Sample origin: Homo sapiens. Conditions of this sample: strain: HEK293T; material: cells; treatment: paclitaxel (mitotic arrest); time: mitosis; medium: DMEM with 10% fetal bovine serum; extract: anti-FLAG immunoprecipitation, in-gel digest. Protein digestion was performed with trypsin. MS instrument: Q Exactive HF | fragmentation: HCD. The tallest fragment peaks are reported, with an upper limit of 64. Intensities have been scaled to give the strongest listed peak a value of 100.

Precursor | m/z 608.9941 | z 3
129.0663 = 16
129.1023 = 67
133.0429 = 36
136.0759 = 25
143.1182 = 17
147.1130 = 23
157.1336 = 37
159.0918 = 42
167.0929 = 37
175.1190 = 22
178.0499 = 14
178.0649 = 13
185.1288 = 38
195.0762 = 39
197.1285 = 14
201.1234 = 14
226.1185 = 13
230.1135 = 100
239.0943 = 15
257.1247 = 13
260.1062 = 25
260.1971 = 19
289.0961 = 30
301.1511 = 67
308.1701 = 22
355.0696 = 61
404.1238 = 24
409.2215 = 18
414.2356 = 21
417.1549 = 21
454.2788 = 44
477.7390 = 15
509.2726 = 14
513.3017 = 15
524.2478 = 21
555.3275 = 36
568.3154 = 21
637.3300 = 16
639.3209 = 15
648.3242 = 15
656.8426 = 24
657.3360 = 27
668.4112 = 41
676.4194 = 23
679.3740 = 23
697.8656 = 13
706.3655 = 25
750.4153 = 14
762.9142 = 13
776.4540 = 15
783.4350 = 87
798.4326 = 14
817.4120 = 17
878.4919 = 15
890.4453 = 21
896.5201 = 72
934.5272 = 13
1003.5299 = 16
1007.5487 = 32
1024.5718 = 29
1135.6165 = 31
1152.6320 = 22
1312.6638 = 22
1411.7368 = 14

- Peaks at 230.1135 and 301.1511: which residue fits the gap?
  A difference of 71.0376 is observed; it matches alanine (A), residue mass 71.0371.

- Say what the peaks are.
  * 147.11 = y1 +K
* 260.20 = y2 +L
* 454.28 = y3 +H[+57.0215]
* 555.33 = y4 +T
* 668.41 = y5 +L
* 783.44 = y6 +D
* 896.52 = y7 +L
* 1024.57 = y8 +Q
* 1152.63 = y9 +Q
* 1312.66 = y10 +C[+57.0215]
* 656.84 = y10²⁺
* 1411.74 = y11 +V
* 706.37 = y11²⁺
* 762.91 = y12²⁺ +I
* 798.43 = y13²⁺ +A
* 230.11 = b2 +TQ
* 301.15 = b3 +A
* 414.24 = b4 +I
* 513.30 = b5 +V
* 129.10 = y1-H2O
* 1007.55 = y8-NH3
* 1135.62 = y9-NH3
* 568.32 = y9-NH3²⁺
* 648.32 = y10-NH3²⁺
* 697.87 = y11-NH3²⁺
* 157.13 = AI-CO internal
* 185.13 = AI internal
* 257.12 = QQ internal
* 260.11 = VC[+57.0215] internal
* 289.10 = C[+57.0215]Q internal
* 308.17 = H[+57.0215]L internal
* 409.22 = LTH[+57.0215] internal
* 417.15 = C[+57.0215]QQ internal
* 524.25 = DLTH[+57.0215] internal
* 133.04 = C(cam) immonium

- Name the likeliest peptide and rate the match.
  TQAIVC[+57.0215]QQLDLTH[+57.0215]LK, probability 0.90